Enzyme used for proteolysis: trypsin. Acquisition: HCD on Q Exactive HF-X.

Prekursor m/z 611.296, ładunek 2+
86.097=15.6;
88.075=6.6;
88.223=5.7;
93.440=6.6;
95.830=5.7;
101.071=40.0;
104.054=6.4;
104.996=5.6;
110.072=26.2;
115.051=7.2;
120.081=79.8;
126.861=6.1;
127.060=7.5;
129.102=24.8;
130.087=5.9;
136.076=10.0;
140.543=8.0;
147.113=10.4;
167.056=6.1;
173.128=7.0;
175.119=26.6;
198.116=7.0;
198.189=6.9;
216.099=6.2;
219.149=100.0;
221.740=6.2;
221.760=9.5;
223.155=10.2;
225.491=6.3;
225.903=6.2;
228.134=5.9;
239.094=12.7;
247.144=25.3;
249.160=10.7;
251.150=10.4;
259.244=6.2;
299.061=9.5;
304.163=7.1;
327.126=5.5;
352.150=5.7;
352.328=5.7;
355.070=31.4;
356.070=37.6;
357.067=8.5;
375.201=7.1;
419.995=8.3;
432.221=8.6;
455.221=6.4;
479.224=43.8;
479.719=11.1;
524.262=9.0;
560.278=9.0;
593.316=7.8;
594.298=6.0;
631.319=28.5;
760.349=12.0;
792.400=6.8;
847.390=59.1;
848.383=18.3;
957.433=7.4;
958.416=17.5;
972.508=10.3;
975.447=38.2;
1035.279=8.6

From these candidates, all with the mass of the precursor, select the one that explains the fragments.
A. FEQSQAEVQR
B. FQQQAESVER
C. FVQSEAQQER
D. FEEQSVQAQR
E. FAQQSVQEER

FVQSEAQQER, labeled C.

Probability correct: 99%
Peaks accounted for: 175.12 [y_1]; 304.16 [y_2]; 432.22 [y_3]; 560.28 [y_4]; 631.32 [y_5]; 760.35 [y_6]; 847.39 [y_7]; 975.45 [y_8]; 247.14 [b_2]; 375.20 [b_3]; 957.43 [y_8-H2O]; 958.42 [y_8-NH3]; 479.22 [y_8-H2O(2+)]; 479.72 [y_8-NH3(2+)]; 219.15 [a_2]; 216.10 [QS internal]; 228.13 [VQ internal]; 101.07 [imm Q]; 120.08 [imm F]